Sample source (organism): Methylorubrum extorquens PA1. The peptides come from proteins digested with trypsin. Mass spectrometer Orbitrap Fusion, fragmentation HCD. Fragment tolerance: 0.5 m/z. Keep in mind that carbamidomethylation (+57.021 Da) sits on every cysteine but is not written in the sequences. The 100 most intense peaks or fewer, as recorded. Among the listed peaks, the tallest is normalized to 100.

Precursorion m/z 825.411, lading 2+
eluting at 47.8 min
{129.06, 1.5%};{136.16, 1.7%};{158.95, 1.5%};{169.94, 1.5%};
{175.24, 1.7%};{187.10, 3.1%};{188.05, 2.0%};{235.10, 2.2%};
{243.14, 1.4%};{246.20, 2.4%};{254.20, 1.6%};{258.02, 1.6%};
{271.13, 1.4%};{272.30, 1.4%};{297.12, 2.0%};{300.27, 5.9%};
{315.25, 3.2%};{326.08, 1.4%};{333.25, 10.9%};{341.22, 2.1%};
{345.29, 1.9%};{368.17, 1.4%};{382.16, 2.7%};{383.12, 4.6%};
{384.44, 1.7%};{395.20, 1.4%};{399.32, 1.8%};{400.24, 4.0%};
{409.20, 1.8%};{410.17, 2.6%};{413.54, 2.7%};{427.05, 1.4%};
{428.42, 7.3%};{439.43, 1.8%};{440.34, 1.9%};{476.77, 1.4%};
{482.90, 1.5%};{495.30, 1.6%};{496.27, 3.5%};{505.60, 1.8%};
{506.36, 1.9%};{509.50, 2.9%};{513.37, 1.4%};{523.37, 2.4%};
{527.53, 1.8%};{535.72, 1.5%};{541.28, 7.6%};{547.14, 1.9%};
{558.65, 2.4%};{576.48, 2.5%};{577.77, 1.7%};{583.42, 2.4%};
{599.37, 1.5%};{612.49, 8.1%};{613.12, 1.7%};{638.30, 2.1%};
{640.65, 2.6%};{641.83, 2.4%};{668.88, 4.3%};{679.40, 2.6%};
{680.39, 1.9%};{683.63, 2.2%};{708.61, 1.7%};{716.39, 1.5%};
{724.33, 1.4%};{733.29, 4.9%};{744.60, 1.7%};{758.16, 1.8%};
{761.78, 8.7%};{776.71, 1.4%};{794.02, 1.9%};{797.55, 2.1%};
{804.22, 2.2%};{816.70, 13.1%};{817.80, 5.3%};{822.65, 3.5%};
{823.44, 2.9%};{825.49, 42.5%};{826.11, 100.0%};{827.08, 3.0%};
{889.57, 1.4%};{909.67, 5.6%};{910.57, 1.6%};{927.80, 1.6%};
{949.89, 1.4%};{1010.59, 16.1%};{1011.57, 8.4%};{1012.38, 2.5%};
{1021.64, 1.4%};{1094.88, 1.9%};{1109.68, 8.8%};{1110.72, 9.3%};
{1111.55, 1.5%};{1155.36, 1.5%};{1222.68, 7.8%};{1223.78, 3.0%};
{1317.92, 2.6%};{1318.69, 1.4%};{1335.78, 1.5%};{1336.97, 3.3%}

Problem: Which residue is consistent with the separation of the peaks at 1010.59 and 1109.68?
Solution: The peaks are 99.09 apart, matching valine (V) with residue mass 99.07.

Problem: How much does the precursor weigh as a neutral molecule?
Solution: The expression (m/z − 1.00728) × 2 evaluates to 1648.807 Da.

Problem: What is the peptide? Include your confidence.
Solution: GAGELLVTSMDKDGTR (0.99)

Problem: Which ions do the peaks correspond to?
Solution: 175.24 = y1; 333.25 = y3; 576.48 = y5; 822.65 = y7; 909.67 = y8; 1010.59 = y9; 1109.68 = y10; 1222.68 = y11; 1335.78 = y12; 733.29 = y13^2; 761.78 = y14^2; 129.06 = b2; 315.25 = b4; 428.42 = b5; 541.28 = b6; 640.65 = b7; 297.12 = b4-18; 523.37 = b6-18; 400.24 = a5; 513.37 = a6; 816.70 = parent-18^2; 910.57 = y8+i; 1011.57 = y9+i; 1223.78 = y11+i

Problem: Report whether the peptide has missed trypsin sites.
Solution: 1, on the C-terminal side of K12.

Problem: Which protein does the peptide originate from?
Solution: Imidazole glycerol phosphate synthase subunit HisF (hisF, A9W5U0), residues 169 to 184.